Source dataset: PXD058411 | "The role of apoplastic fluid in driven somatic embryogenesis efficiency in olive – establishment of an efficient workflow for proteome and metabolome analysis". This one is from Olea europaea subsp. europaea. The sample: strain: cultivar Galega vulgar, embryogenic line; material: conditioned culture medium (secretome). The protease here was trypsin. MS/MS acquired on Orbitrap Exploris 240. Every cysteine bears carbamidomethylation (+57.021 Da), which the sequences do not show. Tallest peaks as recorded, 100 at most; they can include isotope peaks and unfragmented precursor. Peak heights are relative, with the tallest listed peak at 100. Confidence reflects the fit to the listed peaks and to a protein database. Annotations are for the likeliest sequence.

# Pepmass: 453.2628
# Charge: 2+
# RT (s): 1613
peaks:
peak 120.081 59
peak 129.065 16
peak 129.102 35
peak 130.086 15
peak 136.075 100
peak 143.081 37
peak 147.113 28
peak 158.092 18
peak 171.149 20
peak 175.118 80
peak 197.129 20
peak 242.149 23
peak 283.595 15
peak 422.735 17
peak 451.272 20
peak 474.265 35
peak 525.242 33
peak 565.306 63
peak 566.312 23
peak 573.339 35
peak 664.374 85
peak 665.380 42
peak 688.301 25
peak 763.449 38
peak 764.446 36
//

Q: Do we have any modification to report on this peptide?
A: None to report.

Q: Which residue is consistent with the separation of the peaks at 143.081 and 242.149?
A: Measured gap 99.068 versus residue mass 99.068: a match to valine (V).

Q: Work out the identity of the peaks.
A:
immonium Y	136.075
y5	664.374
y1	175.118
y4	565.306
y5 13C	665.380
y6	763.449
b2	143.081
y6 13C	764.446
y4 13C	566.312
b3	242.149
y3	451.272
y1-NH3	158.092

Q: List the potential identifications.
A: {"AAVVNLYR": 0.99}